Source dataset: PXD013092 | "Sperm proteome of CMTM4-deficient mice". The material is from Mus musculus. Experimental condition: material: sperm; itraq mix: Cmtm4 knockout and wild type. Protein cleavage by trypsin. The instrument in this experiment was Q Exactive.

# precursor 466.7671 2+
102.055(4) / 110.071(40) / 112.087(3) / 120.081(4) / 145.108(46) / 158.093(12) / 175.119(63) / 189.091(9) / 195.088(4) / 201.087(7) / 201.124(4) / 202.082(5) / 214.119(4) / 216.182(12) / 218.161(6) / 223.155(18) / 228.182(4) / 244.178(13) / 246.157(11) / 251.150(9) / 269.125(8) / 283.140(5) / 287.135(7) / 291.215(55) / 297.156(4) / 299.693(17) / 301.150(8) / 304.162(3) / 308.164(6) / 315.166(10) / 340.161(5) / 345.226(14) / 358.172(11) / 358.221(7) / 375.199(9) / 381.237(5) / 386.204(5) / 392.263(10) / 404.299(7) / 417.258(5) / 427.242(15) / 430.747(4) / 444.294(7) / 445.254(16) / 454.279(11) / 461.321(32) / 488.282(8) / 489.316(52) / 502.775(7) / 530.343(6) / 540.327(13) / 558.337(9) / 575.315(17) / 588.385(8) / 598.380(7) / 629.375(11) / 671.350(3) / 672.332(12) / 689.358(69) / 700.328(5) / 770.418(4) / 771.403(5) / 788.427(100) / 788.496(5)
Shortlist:
* [+144.1021]-VNSLAER, probability 0.99
Modifications: an iTRAQ 4-plex tag on the N-terminus
Molecular formula: C36[13C]3H69N12[15N]O13
Matched intensity: 43%
Bonds covered: 6 of 6
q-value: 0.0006
Source protein: Actin-binding protein WASF2 (Wasf2, Q8BH43)
Position in protein: 65-71
Protein's organism: Mus musculus
Observed mass: 931.520 Da
Matched peaks:
102.06  immonium E
112.09  immonium R-NH3
145.11  whole tag
158.09  y1-NH3
175.12  y1
216.18  a1
244.18  b1
287.14  y2-NH3
297.16  NSL-H2O internal
304.16  y2
315.17  NSL internal
358.17  y3-NH3
358.22  b2
375.20  y3
386.20  NSLA internal
417.26  a3
427.24  b3-H2O
445.25  b3
488.28  y4
530.34  a4
540.33  b4-H2O
558.34  b4
575.32  y5
629.38  b5
671.35  y6-H2O
672.33  y6-NH3
689.36  y6